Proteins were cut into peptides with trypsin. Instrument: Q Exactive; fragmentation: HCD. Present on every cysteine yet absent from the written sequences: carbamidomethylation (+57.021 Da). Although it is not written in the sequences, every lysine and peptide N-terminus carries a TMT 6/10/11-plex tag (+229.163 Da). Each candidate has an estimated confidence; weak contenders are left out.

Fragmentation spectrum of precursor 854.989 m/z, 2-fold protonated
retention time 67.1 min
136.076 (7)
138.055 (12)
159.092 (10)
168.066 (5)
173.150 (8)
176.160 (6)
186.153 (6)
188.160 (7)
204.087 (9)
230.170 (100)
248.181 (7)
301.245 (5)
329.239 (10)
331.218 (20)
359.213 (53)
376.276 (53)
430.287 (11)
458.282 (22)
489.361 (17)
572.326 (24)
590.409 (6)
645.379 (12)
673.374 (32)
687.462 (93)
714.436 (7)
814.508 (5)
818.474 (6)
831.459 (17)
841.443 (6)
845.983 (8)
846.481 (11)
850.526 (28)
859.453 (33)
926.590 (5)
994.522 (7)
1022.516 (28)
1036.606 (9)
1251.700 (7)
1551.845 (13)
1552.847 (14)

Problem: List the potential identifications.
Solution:
#1 EVNTWYPTLK	0.99

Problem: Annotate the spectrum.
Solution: 136.076 -> Imm-Y | 159.092 -> Imm-W | 230.170 -> whole tag | 331.218 -> a1 | 359.213 -> b1 | 376.276 -> y1 | 430.287 -> a2 | 458.282 -> b2 | 489.361 -> y2 | 572.326 -> b3 | 590.409 -> y3 | 645.379 -> a4 | 673.374 -> b4 | 687.462 -> y4 | 831.459 -> a5 | 841.443 -> b5-H2O | 845.983 -> p-H2O++ | 846.481 -> p-NH3++ | 850.526 -> y5 | 859.453 -> b5 | 994.522 -> a6 | 1022.516 -> b6 | 1036.606 -> y6 | 1251.700 -> y8